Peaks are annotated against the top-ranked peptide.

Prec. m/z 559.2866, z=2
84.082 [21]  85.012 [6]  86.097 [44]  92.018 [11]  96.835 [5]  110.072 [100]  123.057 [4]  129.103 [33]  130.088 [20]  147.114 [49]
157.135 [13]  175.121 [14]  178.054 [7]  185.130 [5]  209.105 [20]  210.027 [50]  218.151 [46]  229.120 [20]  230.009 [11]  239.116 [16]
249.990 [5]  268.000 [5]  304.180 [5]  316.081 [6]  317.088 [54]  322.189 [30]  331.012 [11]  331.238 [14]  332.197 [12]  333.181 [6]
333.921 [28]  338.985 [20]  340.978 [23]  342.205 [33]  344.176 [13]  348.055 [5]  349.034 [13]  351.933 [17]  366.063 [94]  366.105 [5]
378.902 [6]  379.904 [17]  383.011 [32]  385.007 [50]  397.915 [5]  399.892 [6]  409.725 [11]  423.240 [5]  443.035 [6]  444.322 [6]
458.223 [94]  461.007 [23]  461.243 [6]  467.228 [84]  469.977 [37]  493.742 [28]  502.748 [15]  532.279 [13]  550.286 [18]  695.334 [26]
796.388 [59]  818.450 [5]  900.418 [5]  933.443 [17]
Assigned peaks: y1 +K (147.114), y2 +A (218.151), y3 +N (332.197), y4 +E (461.243), y5 +A (532.279), y6 +Y (695.334), y7 +T (796.388), y8 +H (933.443), y8(2+) (467.228), y9(2+) +A (502.748), b2 +IA (185.130), b3 +H (322.189), b4 +T (423.240), b8 (900.418), y1-H2O (129.103), y1-NH3 (130.088), y8-H2O(2+) (458.223), y9-H2O(2+) (493.742), b3-H2O (304.180), a2 (157.135), parent-H2O(2+) (550.286), internal-AH (209.105), internal-HT (239.116), imm(K-NH3) (84.082), imm(L/I) (86.097), imm(H) (110.072)
Best candidate: IAHTYAENAK
Estimated probability: 0.99
Modified residues: none; Formula: C49H76N14O16; Bonds covered: 9 of 9; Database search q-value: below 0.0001; Neutral mass: 1116.559 Da

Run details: Peptides were produced with trypsin as the protease. The data come from Q Exactive.